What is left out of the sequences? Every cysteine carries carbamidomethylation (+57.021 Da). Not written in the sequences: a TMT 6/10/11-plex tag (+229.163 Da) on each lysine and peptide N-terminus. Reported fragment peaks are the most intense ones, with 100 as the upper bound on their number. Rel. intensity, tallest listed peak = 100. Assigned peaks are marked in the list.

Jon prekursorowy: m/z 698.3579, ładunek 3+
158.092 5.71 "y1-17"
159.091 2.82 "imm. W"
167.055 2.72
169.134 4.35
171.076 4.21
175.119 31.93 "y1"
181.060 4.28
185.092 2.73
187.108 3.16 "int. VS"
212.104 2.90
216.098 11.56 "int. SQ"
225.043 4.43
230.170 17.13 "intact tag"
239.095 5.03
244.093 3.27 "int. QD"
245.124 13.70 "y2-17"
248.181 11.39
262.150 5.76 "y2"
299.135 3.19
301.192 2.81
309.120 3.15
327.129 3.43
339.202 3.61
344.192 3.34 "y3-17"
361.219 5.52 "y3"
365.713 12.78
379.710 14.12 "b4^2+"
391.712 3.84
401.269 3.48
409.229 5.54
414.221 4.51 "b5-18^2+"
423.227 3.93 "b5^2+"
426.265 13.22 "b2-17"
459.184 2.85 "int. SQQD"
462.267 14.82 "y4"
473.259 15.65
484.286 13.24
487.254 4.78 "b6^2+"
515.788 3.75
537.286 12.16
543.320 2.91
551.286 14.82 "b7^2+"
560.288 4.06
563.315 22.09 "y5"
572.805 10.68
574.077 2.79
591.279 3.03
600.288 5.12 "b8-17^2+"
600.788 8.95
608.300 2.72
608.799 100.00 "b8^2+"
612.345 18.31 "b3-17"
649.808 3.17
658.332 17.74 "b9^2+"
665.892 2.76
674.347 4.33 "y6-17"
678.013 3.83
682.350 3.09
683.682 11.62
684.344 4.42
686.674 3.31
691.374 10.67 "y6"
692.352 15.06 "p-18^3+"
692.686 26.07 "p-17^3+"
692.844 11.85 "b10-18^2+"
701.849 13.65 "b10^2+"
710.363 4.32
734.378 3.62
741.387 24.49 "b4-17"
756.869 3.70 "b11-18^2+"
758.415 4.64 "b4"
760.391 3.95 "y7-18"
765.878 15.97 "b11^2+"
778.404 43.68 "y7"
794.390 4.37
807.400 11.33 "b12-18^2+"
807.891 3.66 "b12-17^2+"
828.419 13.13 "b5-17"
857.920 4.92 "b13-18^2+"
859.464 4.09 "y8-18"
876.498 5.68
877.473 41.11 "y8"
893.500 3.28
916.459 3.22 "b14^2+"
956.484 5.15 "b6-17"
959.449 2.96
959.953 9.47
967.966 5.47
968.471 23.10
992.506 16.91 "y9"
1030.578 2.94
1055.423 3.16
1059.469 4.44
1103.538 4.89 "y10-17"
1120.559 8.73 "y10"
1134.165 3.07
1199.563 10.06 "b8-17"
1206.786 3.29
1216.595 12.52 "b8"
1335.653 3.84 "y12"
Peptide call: GRWESQQDVSQTTVSR, probability 99%
Mods: only the fixed ones
Precursor error: +0.9 ppm
Matched intensity: 71%
Backbone bonds with an ion: 12 of 15
Species: Homo sapiens

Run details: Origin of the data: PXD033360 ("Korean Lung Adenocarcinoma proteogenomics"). Species of origin: Homo sapiens. Experimental condition: material: lung tissue; clinical group: never-smoker lung adenocarcinoma without EGFR or ALK alteration; extract: tryptic peptides, high-pH reversed-phase fraction, global proteome; fraction: 2. The proteins underwent trypsin digestion. Mass spectrometer Q Exactive, fragmentation HCD.